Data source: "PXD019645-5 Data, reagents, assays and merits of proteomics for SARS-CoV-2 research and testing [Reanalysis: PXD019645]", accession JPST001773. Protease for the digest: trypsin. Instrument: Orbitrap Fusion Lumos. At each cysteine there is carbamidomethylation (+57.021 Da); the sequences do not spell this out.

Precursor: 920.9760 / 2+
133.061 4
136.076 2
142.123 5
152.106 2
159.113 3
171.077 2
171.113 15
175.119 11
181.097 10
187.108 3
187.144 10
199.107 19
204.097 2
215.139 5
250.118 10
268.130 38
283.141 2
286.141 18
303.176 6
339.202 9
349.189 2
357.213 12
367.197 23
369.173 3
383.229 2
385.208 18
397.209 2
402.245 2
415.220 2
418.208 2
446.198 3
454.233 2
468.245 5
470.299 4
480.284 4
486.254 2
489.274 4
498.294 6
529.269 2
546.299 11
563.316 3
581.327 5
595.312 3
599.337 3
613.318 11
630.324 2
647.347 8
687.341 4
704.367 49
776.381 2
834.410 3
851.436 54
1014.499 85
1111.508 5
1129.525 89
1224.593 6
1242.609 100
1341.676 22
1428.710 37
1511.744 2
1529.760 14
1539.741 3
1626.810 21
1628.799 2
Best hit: LTPTSVLDYFGTGSVQR (very strong, 99%)
Elemental formula: C82H129N21O27
Monoisotopic mass: 1839.9367 Da
Precursor error: +0.4 ppm
Bonds covered: 15 of 16
Observed mass: 1839.937 Da
Fragment annotation:
133.061 4 (n/a)
136.076 2 (Imm-Y)
142.123 5 (n/a)
152.106 2 (n/a)
159.113 3 (int. SV-CO)
171.077 2 (n/a)
171.113 15 (int. TP-CO)
175.119 11 (y1)
181.097 10 (int. TP-H2O)
187.108 3 (int. SV)
187.144 10 (a2)
199.107 19 (int. TP)
204.097 2 (n/a)
215.139 5 (b2)
250.118 10 (n/a)
268.130 38 (int. PTS-H2O)
283.141 2 (n/a)
286.141 18 (int. PTS)
303.176 6 (y2)
339.202 9 (n/a)
349.189 2 (n/a)
357.213 12 (n/a)
367.197 23 (n/a)
369.173 3 (n/a)
383.229 2 (n/a)
385.208 18 (int. PTSV)
397.209 2 (n/a)
402.245 2 (y3)
415.220 2 (int. SVLD)
418.208 2 (n/a)
446.198 3 (n/a)
454.233 2 (n/a)
468.245 5 (n/a)
470.299 4 (n/a)
480.284 4 (n/a)
486.254 2 (n/a)
489.274 4 (y4)
498.294 6 (int. PTSVL)
529.269 2 (y5-NH3)
546.299 11 (y5)
563.316 3 (n/a)
581.327 5 (b6-H2O)
595.312 3 (n/a)
599.337 3 (b6)
613.318 11 (int. PTSVLD)
630.324 2 (y6-NH3)
647.347 8 (y6)
687.341 4 (y7-NH3)
704.367 49 (y7)
776.381 2 (n/a)
834.410 3 (y8-NH3)
851.436 54 (y8)
1014.499 85 (y9)
1111.508 5 (y10-H2O)
1129.525 89 (y10)
1224.593 6 (y11-H2O)
1242.609 100 (y11)
1341.676 22 (y12)
1428.710 37 (y13)
1511.744 2 (y14-H2O)
1529.760 14 (y14)
1539.741 3 (n/a)
1626.810 21 (y15)
1628.799 2 (n/a)